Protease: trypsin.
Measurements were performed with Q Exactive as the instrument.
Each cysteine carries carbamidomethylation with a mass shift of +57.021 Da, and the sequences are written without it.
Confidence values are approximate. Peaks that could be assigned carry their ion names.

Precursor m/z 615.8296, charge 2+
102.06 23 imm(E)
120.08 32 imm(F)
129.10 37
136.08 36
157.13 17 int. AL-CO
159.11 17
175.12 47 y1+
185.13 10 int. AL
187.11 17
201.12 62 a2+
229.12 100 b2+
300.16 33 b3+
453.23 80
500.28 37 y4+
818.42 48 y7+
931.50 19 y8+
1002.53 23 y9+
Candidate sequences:
1) VEALGNFPVER	almost certain, 99%
PTMs: none; Elemental formula: C55H87N15O17; Monoisotopic mass: 1229.6404 Da; Error: +3.4 ppm; Cleavages seen: 5 of 10; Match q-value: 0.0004; Precursor neutral mass: 1229.645 Da; Order not shown by the fragments: V1-E2, G5-F7, P8-E10